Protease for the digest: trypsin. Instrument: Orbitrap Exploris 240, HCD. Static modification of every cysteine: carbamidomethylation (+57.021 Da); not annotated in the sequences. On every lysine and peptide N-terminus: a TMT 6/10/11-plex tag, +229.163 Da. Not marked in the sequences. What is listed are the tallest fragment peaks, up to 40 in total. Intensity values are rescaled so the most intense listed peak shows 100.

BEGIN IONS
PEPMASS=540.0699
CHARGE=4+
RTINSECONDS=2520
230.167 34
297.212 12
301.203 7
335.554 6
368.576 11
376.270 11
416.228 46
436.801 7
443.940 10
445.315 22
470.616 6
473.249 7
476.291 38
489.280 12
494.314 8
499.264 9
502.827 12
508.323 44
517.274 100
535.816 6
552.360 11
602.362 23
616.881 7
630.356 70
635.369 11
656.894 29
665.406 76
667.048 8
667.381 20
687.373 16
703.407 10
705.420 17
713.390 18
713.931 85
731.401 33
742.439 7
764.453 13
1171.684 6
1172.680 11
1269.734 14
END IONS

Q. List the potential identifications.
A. ADTLTPPEVDRKK - very strong

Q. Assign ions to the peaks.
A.
- 517.274: b3
- 713.931: y8^2
- 665.406: y7^2
- 630.356: b4
- 416.228: b2
- 476.291: y8^3
- 230.167: whole tag
- 731.401: b5
- 656.894: y7-17^2
- 602.362: a4
- 445.315: y3^2
- 713.390: b5-18
- 705.420: y8-17^2
- 764.453: y9^2
- 502.827: y4^2
- 489.280: a3
- 297.212: y3^3
- 376.270: y1
- 368.576: y5^3
- 552.360: y5^2
- 443.940: y7^3
- 703.407: a5
- 499.264: b3-18
- 494.314: y4-17^2
- 301.203: b1
- 616.881: y6^2
- 436.801: y3-17^2
- 335.554: y4^3
- 535.816: p-17^4

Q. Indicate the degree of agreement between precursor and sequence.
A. Theoretical m/z 540.0766; mass error -12.4 ppm.

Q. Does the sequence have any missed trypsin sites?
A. 2, located after R11 and K12.